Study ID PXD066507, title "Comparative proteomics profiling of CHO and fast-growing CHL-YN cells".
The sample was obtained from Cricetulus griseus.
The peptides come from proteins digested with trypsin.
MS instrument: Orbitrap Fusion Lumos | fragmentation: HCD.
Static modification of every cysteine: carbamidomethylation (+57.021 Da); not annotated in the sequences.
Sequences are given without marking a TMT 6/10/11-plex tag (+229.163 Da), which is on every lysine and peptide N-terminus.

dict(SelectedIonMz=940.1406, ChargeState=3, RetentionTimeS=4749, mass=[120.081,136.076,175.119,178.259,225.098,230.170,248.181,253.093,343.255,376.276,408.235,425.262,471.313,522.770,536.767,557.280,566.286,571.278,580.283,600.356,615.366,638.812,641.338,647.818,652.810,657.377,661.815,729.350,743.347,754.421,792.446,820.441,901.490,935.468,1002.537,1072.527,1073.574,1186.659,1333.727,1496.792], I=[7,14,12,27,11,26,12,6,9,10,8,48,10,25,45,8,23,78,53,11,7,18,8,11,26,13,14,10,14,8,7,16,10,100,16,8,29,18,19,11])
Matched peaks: 935.468 [b6]; 571.278 [b8-H2O++]; 580.283 [b8++]; 425.262 [y3]; 536.767 [b7++]; 1073.574 [y9]; 230.170 [cleaved tag]; 652.810 [b9-H2O++]; 1333.727 [y11]; 1186.659 [y10]; 1002.537 [y8]; 820.441 [b5]; 136.076 [immonium Y]; 661.815 [b9++]; 743.347 [b10++]; 657.377 [b4]; 175.119 [y1]; 1496.792 [y12]; 600.356 [b3]; 225.098 [internal HS]; 901.490 [y7]; 471.313 [b2]; 343.255 [b1]; 1072.527 [b7]; 754.421 [y6]; 408.235 [y3-NH3]; 641.338 [y5]; 792.446 [a5]; 120.081 [immonium F]; 253.093 [internal DH]
Best candidate: LQEGYDHSYYFIATFITDHIR (very strong, 99%)
Mass error: +1.2 ppm | Share of listed intensity explained: 81% | Bonds covered: 18 of 20 | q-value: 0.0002 | Precursor neutral mass: 2817.400 Da | Residues whose order the peaks leave open: T17-D18, H19-I20